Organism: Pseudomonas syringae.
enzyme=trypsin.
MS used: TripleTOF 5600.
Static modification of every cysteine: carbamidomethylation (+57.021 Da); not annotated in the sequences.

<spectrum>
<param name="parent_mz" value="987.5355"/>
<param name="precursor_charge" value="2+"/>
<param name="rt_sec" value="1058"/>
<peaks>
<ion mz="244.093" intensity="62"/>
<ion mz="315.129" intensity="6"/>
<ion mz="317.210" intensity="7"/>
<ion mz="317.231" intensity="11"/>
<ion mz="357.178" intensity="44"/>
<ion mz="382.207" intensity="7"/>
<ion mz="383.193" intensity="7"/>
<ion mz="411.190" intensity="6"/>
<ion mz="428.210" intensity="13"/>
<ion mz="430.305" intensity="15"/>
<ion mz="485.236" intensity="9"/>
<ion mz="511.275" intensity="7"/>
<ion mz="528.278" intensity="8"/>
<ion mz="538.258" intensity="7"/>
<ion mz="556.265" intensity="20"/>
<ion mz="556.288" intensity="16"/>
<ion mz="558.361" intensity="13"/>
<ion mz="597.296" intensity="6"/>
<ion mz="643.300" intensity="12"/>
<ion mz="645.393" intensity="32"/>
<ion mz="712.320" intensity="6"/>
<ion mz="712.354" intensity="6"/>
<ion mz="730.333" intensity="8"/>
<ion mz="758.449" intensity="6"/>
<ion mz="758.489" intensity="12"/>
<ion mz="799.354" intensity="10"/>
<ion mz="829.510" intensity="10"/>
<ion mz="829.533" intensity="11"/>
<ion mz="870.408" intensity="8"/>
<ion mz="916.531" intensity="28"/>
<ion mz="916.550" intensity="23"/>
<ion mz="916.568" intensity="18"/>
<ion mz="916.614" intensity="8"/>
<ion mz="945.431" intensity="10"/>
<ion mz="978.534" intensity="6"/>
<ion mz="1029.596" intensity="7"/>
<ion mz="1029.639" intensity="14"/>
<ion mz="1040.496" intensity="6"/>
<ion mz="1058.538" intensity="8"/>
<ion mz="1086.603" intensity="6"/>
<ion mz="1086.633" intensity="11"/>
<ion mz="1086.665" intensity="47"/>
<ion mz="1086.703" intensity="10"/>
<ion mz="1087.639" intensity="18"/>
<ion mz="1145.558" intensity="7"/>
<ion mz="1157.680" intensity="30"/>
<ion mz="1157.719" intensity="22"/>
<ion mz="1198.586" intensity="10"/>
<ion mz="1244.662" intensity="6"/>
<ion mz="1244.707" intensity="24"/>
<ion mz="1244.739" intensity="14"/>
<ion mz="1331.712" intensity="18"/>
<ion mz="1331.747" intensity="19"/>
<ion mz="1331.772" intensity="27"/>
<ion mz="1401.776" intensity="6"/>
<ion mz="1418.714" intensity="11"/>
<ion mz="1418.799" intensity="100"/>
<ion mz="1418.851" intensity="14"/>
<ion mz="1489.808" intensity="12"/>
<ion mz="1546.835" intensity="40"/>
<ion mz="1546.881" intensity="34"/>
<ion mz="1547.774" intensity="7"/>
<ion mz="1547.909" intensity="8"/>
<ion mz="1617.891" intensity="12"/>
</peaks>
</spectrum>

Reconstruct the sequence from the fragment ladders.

The neutral mass calculated from the precursor m/z 987.5355 and charge 2+ is 1973.056 Da.

y series from the C-terminal end, starting value H2O + H+ (19.018):
y 430.305: +411.287 = unidentified residues
y 558.361: +128.056 = Q
y 645.393: +87.032 = S
y 758.489: +113.096 = L/I
y 829.510: +71.021 = A
y 916.550: +87.040 = S
y 1029.639: +113.089 = L/I
y 1086.665: +57.026 = G
y 1331.747: +245.082 = a gap (could be M + N, in either order)
y 1489.808: +158.061 = a gap (could be A + S, or G + T, in either order)
y 1546.835: +57.027 = G
y 1617.891: +71.056 = A
Gap between the last y ion and the whole peptide (MH+): 356.17 = unidentified residues

b ladder (N-terminus first), start = proton (1.007):
b2 244.093: +243.086 = a gap (could be D + Q, or E + N, or G + W, in either order)
b3 357.178: +113.085 = L/I
b4 428.210: +71.032 = A
b5 485.236: +57.026 = G
b6 556.265: +71.029 = A
b7 643.300: +87.035 = S
b8 730.333: +87.033 = S
b 945.431: +215.098 = a gap (could be N + T, or Q + S, in either order)
b 1145.558: +200.127 = a gap (could be L/I + S, or T + V, in either order)

From b 730.333, y 1086.665 and the neutral mass: 158.07 = a gap (could be A + S, or G + T, in either order)

What the steps support is [gap 243.086]LAGASS[gap 158.07]GLSALSQ[gap 411.287]; they leave the rest open. Any L could be I.

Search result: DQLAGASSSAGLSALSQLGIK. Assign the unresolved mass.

243.086: DQ, 243.086 by calculation
158.07: SA, 158.069 by calculation
411.287: LGIK, 411.285 by calculation
Total: 1973.043 Da calculated, 1973.056 Da from the precursor.

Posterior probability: 0.99
Fragment ions:
- 244.093: b2
- 357.178: b3
- 411.190: b4-NH3
- 428.210: b4
- 430.305: y4
- 485.236: b5
- 528.278: a6
- 538.258: b6-H2O
- 556.265: b6
- 558.361: y5
- 643.300: b7
- 645.393: y6
- 712.320: b8-H2O
- 730.333: b8
- 758.489: y7
- 799.354: b9-H2O
- 829.510: y8
- 870.408: b10-H2O
- 916.550: y9
- 945.431: b11
- 978.534: precursor-H2O^2+
- 1029.639: y10
- 1040.496: b12-H2O
- 1086.665: y11
- 1145.558: b13
- 1157.680: y12
- 1198.586: b14-H2O
- 1244.707: y13
- 1331.747: y14
- 1401.776: y15-NH3
- 1418.799: y15
- 1489.808: y16
- 1546.835: y17
- 1617.891: y18